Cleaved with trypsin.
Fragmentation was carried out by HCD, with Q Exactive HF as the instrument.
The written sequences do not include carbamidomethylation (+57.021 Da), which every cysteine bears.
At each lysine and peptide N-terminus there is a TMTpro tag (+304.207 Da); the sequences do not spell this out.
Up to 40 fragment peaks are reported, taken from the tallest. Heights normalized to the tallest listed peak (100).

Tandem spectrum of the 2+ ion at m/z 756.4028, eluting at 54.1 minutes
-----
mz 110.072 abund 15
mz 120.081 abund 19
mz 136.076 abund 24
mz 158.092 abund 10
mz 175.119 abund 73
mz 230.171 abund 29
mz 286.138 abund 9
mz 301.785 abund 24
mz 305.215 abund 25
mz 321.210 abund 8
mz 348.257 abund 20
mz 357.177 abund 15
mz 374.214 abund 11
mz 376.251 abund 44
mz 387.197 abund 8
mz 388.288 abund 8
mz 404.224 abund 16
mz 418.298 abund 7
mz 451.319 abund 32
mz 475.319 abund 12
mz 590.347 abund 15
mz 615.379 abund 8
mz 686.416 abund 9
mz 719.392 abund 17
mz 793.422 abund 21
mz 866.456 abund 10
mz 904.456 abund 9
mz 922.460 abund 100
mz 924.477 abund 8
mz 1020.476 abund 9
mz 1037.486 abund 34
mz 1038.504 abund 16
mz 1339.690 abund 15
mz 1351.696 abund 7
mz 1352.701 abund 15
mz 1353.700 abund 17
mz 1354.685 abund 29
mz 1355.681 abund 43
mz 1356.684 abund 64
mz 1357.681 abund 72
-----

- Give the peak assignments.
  {"175.119": "y1 +R", "404.224": "y3 +TQ", "793.422": "y6 +FLE", "922.460": "y7 +E", "1037.486": "y8 +N(+0.98)", "376.251": "b1 +A", "475.319": "b2 +V", "590.347": "b3 +N(+0.98)", "719.392": "b4 +E", "866.456": "b5 +F", "158.092": "y1-NH3", "387.197": "y3-NH3", "904.456": "y7-H2O", "348.257": "a1", "120.081": "imm(F)", "305.215": "intact tag"}

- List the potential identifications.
  AVN(+0.98)EFLETQR
Estimated confidence: 99%

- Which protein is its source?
  Trigger factor-like protein TIG, Chloroplastic (TIG, Q8S9L5), residues 458 to 467; it is shared, with other genes numbering 1.